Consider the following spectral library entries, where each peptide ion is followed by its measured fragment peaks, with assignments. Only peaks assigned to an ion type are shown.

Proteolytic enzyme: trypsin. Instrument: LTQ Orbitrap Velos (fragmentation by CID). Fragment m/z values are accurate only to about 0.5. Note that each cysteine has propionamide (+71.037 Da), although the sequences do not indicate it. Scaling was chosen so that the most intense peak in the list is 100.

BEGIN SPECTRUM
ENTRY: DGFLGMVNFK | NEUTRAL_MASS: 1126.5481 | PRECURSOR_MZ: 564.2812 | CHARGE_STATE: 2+
m/z (Th) | Rel. Int. | ion
292.2 | 2 | a3
294.1 | 3 | y2
320.1 | 39 | b3
408.2 | 13 | y3
433.1 | 24 | b4
478.3 | 8 | y8^2+
507.2 | 19 | y4 or y9^2+
603.2 | 4 | b6-H2O
621.3 | 9 | b6
638.3 | 14 | y5
678.2 | 20 | y6-NH3
679.2 | 2 | y6-NH3 13C
695.4 | 100 | y6
696.4 | 7 | y6 13C
720.3 | 10 | b7
721.1 | 3 | b7 13C
808.4 | 55 | y7
809.5 | 5 | y7 13C
834.4 | 2 | b8
964.5 | 4 | b9-NH3
965.5 | 2 | b9-NH3 13C
981.5 | 3 | b9
END SPECTRUM
Assignment confidence: high